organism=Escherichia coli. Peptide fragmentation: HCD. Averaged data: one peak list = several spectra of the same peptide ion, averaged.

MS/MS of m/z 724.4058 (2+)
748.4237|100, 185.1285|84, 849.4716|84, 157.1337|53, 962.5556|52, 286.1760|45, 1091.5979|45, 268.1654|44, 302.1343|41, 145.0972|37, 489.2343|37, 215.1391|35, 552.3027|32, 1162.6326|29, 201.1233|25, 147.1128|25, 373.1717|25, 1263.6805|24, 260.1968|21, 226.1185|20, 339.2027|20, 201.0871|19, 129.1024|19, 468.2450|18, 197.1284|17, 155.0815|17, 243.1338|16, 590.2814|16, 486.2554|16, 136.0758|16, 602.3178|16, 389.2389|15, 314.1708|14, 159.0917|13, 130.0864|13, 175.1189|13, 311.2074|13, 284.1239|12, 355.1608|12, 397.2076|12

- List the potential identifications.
  - IATAEITPVYEIK, probability 0.99

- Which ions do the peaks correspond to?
  y1-H2O 129.10 | y1-NH3 130.09 | immonium Y 136.08 | y1 147.11 | a2 157.13 | b2 185.13 | int. PV 197.13 | int. AE 201.09 | int. IT 215.14 | int. EI 243.13 | y2 260.20 | b3-H2O 268.17 | int. TAE-H2O 284.12 | b3 286.18 | int. TAE 302.13 | int. AEI 314.17 | b4-H2O 339.20 | int. ATAE 373.17 | y3 389.24 | b5-H2O 468.25 | b5 486.26 | int. PVYE 489.23 | y4 552.30 | int. PVYEI 602.32 | y6 748.42 | y7 849.47 | y8 962.56 | y9 1091.60 | y10 1162.63 | y11 1263.68